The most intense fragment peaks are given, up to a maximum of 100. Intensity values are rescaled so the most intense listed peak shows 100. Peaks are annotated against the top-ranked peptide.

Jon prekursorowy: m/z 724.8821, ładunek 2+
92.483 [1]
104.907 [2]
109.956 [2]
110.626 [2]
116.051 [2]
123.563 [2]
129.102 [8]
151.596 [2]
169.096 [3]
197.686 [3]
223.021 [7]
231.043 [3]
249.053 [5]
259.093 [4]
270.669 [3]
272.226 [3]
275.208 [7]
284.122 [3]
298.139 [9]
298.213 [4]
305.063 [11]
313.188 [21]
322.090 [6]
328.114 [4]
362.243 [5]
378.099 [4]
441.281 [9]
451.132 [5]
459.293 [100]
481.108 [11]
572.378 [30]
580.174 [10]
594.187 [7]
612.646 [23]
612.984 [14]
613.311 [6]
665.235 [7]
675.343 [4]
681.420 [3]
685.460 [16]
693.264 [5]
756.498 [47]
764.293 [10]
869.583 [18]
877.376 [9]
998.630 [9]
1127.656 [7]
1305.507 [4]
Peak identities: y2 +KK 275.208, y3 +S 362.243, y4 +P 459.293, y5 +I 572.378, y6 +I 685.460, y7 +A 756.498, y8 +I 869.583, y9 +E 998.630, y10 +E 1127.656, y11^2 +C(cys) 675.343, b2 +VC(cys) 322.090, b3 +E 451.132, b4 +E 580.174, b5 +I 693.264, b6 +A 764.293, b7 +I 877.376, y1-H2O 129.102, y4-H2O 441.281, int EE 259.093, int IAI 298.213, int PSK 313.188, int C(cys)EE 481.108, int C(cys)EEI 594.187
Putative IDs:
1. VC(cys)EEIAIIPSKK (90%)
Modified residues: cysteinylation on C2 | Elemental formula: C62H109N15O20S2 | Monoisotopic mass: 1447.7415 Da | Mass error: +5.6 ppm | Explained intensity: 73% | Bonds covered: 10 of 11 | Source protein: Small ribosomal subunit protein eS17 (RPS17, P08708) | Residues: 34-45 | Organism: Homo sapiens | Measured neutral mass: 1447.750 Da

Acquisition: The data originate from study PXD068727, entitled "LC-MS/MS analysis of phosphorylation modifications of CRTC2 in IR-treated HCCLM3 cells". Organism(s): Homo sapiens. Recorded for this sample: strain: HCCLM3; material: cells; treatment: ionizing irradiation; extract: CRTC2 pull-down, tryptic digest. The protease used was trypsin. Instrument: Orbitrap Eclipse; fragmentation: HCD.